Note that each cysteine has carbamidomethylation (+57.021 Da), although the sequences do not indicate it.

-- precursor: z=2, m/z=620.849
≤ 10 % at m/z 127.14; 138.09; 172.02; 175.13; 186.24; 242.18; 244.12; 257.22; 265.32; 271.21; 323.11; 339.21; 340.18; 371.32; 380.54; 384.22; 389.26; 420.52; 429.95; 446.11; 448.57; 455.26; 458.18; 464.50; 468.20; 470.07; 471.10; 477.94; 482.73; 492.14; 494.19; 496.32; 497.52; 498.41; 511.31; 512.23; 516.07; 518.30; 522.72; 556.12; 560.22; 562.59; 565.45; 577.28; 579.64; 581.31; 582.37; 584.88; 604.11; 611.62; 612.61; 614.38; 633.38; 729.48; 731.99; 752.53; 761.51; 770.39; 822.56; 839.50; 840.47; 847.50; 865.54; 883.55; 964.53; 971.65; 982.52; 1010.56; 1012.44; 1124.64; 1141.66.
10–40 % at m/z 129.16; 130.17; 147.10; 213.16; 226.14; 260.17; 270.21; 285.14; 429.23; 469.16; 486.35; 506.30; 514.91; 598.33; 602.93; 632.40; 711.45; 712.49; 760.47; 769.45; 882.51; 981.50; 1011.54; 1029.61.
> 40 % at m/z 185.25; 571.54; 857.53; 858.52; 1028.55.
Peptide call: VLGNPKNEELK
How sure: very strong
Also possible: none in contention
Modified residues: none; Calculated monoisotopic mass: 1239.6823 Da; Source protein: Myosin light chain 6B (Myl6b, Q8CI43); Location: 107-117; Protein's organism: Mus musculus; Measured neutral mass: 1239.683 Da
Fragment matches: 129.16: y1-18, 147.10: y1, 185.25: a2, 213.16: b2, 260.17: y2, 270.21: b3, 371.32: y3-18, 384.22: b4, 389.26: y3, 429.23: y7^2+, 486.35: y8^2+, 514.91: y9^2+, 518.30: y4, 571.54: y10^2+, 614.38: y5-18, 632.40: y5, 633.38: y5 M+1, 760.47: y6, 761.51: y6 M+1, 839.50: y7-18, 857.53: y7, 858.52: y7 M+1, 964.53: b9-17, 981.50: b9, 982.52: b9 M+1, 1010.56: y9-18, 1011.54: y9-17, 1012.44: y9-17 M+1, 1028.55: y9, 1029.61: y9 M+1, 1124.64: y10-17, 1141.66: y10

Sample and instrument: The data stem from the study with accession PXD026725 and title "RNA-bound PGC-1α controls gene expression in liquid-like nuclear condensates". The material is from Mus musculus. Cleaved with trypsin. Fragment masses are of low resolution, good to about 0.5 m/z.